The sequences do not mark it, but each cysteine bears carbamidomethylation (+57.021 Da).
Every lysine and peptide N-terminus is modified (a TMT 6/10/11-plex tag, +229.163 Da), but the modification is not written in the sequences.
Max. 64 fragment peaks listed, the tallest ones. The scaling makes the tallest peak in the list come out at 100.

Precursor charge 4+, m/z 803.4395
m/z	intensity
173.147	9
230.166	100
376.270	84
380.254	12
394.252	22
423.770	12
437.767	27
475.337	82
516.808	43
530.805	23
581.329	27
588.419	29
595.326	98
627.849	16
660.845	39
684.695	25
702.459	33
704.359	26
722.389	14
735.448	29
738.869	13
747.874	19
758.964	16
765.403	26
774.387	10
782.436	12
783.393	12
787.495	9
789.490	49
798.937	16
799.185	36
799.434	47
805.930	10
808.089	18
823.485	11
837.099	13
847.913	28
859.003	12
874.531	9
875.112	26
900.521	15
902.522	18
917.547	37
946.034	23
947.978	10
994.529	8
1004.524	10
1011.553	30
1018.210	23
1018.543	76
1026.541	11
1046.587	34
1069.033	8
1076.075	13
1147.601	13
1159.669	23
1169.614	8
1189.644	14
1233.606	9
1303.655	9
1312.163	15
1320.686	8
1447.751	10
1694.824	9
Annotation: {"230.166": "whole tag", "595.326": "b6(2+)", "376.270": "y1", "475.337": "y2", "789.490": "y5", "799.434": "precursor-NH3(4+)+i", "660.845": "b7(2+)", "917.547": "y6", "799.185": "precursor-NH3(4+)", "1046.587": "y7", "702.459": "y4", "1011.553": "y14(2+)", "588.419": "y3", "847.913": "b11(2+)", "437.767": "b4(2+)", "765.403": "b14(3+)", "704.359": "b8(2+)", "875.112": "b17(3+)", "684.695": "b12(3+)", "946.034": "y13(2+)", "530.805": "b5(2+)", "1159.669": "y8", "394.252": "b3(2+)", "747.874": "b9(2+)", "808.089": "b15(3+)", "902.522": "y12(2+)", "798.937": "precursor-H2O(4+)", "758.964": "y9(2+)", "1312.163": "b17(2+)", "900.521": "y6-NH3", "722.389": "b13(3+)", "1189.644": "b6", "738.869": "b9-H2O(2+)", "1076.075": "y15(2+)", "837.099": "b16(3+)", "1147.601": "b14(2+)", "783.393": "b10(2+)", "859.003": "y11(2+)", "1026.541": "b12(2+)", "823.485": "y10(2+)", "774.387": "b10-H2O(2+)", "874.531": "b4", "787.495": "b3", "1303.655": "b7-NH3", "1694.824": "b11", "1320.686": "b7"}
Top hit: AKESWEMSSAEKLEQSNIVK
Est. probability: 0.98
Alternative assignments: none found
Calculated monoisotopic mass: 3209.7777 Da
Protein: Peptidyl-prolyl cis-trans isomerase FKBP4 (Fkbp4, P30416)
Observed mass: 3209.729 Da
Order not shown by the fragments: A1-E3

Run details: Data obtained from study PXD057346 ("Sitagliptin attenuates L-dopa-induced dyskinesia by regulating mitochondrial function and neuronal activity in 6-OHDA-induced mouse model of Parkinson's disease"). The sample is from Mus musculus. The sample: run type: fraction series; material: striatum; mixed conditions: vehicle + L-dopa and sitagliptin + L-dopa; fraction: fraction 05. Enzymatic digestion was performed using trypsin. The instrument in this experiment was Orbitrap Exploris 240; ions were fragmented by HCD.